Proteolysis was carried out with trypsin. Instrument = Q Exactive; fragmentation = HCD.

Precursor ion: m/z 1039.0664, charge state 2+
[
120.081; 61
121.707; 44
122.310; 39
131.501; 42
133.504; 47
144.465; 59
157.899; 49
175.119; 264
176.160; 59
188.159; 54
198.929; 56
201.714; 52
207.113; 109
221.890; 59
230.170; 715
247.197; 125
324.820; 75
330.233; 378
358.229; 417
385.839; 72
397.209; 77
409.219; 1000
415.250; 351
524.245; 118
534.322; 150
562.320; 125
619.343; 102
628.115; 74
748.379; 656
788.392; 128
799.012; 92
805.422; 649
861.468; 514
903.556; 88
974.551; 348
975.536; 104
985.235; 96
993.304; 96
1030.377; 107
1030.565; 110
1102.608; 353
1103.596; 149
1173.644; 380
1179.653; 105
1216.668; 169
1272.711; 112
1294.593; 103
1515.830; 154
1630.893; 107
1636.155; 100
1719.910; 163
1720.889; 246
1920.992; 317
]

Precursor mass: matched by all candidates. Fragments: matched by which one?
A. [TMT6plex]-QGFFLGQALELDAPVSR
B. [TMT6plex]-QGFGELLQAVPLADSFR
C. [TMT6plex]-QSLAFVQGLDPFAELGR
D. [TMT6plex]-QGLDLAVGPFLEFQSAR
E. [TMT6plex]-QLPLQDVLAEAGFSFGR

B; [TMT6plex]-QGFGELLQAVPLADSFR. b and y ion matches: 6 for A, 19 for B, 3 for C, 4 for D and 3 for E.

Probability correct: 99%
Fragment ions: 120.081 imm(F); 175.119 y(1); 230.170 whole tag; 330.233 a(1); 358.229 b(1); 397.209 internal PLAD; 409.219 y(3); 415.250 b(2); 524.245 y(4); 534.322 a(3); 562.320 b(3); 619.343 b(4); 748.379 b(5); 788.392 y(7)-NH3; 805.422 y(7); 861.468 b(6); 974.551 b(7); 975.536 y(9); 1030.565 precursor-NH3^2; 1102.608 b(8); 1103.596 y(10); 1173.644 b(9); 1216.668 y(11); 1272.711 b(10); 1515.830 y(14); 1719.910 y(16)